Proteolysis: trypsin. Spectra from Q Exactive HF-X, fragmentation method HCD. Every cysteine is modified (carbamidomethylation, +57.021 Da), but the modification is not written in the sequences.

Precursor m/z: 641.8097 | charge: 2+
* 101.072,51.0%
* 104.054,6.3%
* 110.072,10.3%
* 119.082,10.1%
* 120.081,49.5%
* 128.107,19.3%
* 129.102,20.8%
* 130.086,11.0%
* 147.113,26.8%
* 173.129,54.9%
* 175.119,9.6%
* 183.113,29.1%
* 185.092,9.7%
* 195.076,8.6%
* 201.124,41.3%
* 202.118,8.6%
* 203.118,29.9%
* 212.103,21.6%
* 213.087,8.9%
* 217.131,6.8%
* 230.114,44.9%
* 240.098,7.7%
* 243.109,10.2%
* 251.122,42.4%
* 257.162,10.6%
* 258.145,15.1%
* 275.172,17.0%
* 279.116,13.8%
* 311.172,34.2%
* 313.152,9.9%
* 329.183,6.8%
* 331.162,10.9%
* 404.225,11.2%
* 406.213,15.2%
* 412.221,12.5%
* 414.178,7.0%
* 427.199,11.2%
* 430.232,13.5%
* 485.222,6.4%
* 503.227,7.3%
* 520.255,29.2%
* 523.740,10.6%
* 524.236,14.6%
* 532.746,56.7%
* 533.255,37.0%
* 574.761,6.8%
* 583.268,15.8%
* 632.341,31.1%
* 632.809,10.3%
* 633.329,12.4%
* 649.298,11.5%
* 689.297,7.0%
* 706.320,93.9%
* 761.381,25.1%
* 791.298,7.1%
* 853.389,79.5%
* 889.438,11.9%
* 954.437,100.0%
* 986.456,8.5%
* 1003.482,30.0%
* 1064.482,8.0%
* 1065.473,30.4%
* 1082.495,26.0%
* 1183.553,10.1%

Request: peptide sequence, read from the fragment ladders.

The precursor at m/z 641.8097 with charge 2+ has a neutral mass of 1281.605 Da.

y series (read from the C-terminus; start 19.018, water plus a proton):
y1 147.113: +128.095 = K
y2 275.172: +128.059 = Q
y3 406.213: +131.041 = M
y4 520.255: +114.042 = N
y5 649.298: +129.043 = E
y6 706.320: +57.022 = G
y7 853.389: +147.069 = F
y8 954.437: +101.048 = T
y9 1082.495: +128.058 = Q
y10 1183.553: +101.058 = T
Between the last y ion and the whole peptide (MH+): 99.06 = V

b-ion series, N-terminus onward, starting at 1.007 (a proton):
b2 201.124: +200.117 = a gap (could be L/I + S, or T + V, in either order)
b3 329.183: +128.059 = Q
b4 430.232: +101.049 = T

The match is the peptide VTQTFGENMQK. Its calculated mass is 1281.602 Da.

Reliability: very strong
Peak annotations: 147.11 y1, 275.17 y2, 406.21 y3, 520.26 y4, 649.30 y5, 706.32 y6, 853.39 y7, 427.20 y7++, 954.44 y8, 1082.50 y9, 1183.55 y10, 201.12 b2, 329.18 b3, 430.23 b4, 129.10 y1-H2O, 130.09 y1-NH3, 257.16 y2-H2O, 258.15 y2-NH3, 503.23 y4-NH3, 689.30 y6-NH3, 1064.48 y9-H2O, 1065.47 y9-NH3, 532.75 y9-H2O++, 583.27 y10-H2O++, 183.11 b2-H2O, 311.17 b3-H2O, 412.22 b4-H2O, 173.13 a2, 632.81 precursor-H2O++, 202.12 internal TQ-CO, 212.10 internal TQ-H2O, 230.11 internal TQ, 313.15 internal TQT-H2O, 331.16 internal TQT, 101.07 imm(Q), 104.05 imm(M), 120.08 imm(F)